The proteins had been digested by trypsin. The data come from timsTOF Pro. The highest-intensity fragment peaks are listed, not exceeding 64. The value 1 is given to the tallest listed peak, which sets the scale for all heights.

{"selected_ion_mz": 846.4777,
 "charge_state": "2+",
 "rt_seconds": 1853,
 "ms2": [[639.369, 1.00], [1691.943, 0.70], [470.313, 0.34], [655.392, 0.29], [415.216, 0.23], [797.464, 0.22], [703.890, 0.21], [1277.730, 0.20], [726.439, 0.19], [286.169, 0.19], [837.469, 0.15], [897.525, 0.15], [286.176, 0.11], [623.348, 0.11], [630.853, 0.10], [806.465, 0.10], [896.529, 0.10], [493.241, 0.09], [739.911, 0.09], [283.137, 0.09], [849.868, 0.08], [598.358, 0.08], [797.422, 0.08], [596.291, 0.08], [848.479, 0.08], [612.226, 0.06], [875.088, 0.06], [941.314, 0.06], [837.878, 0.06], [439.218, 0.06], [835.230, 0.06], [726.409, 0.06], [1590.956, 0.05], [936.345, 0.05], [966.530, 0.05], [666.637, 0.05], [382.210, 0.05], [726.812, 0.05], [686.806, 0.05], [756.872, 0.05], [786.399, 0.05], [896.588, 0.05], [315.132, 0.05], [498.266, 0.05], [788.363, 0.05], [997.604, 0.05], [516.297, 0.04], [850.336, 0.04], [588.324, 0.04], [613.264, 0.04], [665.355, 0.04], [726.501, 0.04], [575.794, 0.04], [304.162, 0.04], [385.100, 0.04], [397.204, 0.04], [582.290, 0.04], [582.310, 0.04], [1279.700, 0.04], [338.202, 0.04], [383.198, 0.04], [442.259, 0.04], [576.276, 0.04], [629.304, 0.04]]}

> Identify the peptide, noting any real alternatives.
TLAEPGQVVAAGQPVVR
Assignment confidence: very high

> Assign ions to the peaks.
y4 470.313
y5 598.358
y6 655.392
y7 726.439
y8 797.464
y9 896.529
y13 1277.730
y13++ 639.369
y14++ 703.890
b3 286.176
b4 415.216
b10 966.530
y13-NH3++ 630.853
b4-H2O 397.204
precursor-H2O++ 837.469
precursor 1691.943
int PGQV 382.210

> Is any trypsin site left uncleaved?
No missed cleavages.